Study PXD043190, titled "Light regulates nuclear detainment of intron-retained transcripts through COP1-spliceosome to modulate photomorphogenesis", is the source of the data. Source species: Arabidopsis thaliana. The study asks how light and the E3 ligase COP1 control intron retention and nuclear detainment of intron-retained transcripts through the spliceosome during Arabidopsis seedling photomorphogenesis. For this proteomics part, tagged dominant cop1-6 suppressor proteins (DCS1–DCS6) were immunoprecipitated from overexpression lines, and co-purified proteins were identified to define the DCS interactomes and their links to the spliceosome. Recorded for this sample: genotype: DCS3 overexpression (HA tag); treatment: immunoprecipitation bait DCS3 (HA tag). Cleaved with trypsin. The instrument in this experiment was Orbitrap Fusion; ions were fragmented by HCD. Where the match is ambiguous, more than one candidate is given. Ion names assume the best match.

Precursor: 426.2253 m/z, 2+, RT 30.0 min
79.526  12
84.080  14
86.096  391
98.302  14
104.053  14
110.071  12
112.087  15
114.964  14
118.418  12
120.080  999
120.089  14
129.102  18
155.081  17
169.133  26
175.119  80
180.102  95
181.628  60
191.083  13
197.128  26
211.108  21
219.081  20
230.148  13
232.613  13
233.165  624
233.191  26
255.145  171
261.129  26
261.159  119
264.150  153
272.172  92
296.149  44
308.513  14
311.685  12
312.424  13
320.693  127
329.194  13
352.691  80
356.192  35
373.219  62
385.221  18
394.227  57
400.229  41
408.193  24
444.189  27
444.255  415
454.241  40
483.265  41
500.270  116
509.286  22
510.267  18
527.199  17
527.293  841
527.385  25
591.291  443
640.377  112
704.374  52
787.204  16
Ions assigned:
175.12: y1
272.17: y2
373.22: y3
444.26: y4
591.29: y5
296.15: y5 2+
704.37: y6
352.69: y6 2+
261.16: b2
408.19: b3
255.15: y2-NH3
356.19: y3-NH3
527.29: y5-CH4SO
264.15: y5-CH4SO 2+
640.38: y6-CH4SO
320.69: y6-CH4SO 2+
233.17: a2
394.23: p-CH4SO 2+
191.08: int. M[Oxidation]A-CO
219.08: int. M[Oxidation]A
86.10: L/I immonium
104.05: M immonium
112.09: R-NH3 immonium
120.08: F immonium
Possible peptides:
- FLM[Oxidation]ATPR, probability 0.99
Modified residues: oxidation on M3
Precursor mass error: -1.2 ppm
Bond coverage: 6 of 6
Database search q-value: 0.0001
Neutral mass: 850.436 Da
Termini: one end was not made by the enzyme